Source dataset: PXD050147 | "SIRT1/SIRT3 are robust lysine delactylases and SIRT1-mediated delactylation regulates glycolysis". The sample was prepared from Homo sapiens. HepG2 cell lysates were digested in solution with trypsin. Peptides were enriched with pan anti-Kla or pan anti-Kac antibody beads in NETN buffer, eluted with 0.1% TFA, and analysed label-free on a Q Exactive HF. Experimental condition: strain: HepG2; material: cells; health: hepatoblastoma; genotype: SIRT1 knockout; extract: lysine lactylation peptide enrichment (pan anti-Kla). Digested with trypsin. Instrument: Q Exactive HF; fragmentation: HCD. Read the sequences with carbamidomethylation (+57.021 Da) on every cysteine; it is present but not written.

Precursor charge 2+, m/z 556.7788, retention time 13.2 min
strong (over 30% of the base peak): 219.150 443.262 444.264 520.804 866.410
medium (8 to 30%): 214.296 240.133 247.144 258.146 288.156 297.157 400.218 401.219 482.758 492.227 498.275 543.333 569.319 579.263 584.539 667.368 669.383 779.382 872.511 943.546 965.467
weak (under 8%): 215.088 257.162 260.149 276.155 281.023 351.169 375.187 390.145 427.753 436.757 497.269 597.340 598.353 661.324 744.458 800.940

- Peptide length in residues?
  9 residues.

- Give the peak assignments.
  866.410,y7
219.150,a2
579.263,y5
258.146,y2-H2O
288.156,int SK(lac)
247.144,b2
965.467,y8
779.382,y6
492.227,y4
375.187,int SK(lac)S
276.155,y2

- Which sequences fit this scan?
  FVSK(lac)SSEEK
Certainty: 90%
Alternative assignments: none

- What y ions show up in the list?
  y2, y4, y5, y6, y7 and y8.